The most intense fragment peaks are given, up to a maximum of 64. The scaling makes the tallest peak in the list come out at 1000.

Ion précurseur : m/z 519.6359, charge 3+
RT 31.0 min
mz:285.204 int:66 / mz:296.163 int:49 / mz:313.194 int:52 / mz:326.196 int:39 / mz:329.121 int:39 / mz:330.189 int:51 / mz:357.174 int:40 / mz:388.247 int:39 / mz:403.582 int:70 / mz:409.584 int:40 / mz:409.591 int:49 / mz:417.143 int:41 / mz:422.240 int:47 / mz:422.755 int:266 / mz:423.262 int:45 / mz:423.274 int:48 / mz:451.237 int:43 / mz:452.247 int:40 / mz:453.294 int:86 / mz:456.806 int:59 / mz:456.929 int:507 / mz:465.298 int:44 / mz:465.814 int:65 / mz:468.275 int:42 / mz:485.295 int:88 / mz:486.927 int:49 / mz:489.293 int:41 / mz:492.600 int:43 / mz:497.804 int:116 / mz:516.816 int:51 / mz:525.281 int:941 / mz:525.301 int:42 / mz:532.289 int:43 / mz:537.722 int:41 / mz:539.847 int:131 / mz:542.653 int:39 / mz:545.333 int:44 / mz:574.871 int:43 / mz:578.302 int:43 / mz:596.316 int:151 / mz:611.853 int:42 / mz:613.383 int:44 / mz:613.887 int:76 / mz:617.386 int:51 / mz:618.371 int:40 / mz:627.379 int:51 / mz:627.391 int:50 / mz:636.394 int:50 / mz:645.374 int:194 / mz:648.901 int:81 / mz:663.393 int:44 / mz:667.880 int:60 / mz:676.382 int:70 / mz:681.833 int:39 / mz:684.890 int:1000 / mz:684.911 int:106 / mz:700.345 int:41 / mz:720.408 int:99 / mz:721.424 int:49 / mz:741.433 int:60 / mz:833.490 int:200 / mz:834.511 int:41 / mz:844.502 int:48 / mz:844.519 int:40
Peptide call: RGVPDAKIRIFDLG
Match probability: 99%
PTMs: none; Share of listed intensity explained: 47%; Backbone bonds with an ion: 8 of 13; Precursor neutral mass: 1555.886 Da; Stretches of unproven order: R1-V3, P4-D5, R9-F11
Peaks accounted for: 285.204 a3; 313.194 b3; 516.816 y9^2; 525.281 b5; 525.301 PDAKI internal; 532.289 RIFD internal; 545.333 b10-17^2; 578.302 b6-18; 596.316 b6; 618.371 b11-18^2; 627.379 b11^2; 663.393 y12-18^2; 676.382 b12-17^2; 684.890 b12^2; 720.408 y6; 741.433 b13^2; 833.490 y7

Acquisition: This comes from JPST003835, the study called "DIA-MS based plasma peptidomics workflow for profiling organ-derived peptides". This one is from Mus musculus. Keep in mind that nobody digested this sample with a protease before measuring it. Instrument for these spectra: timsTOF HT.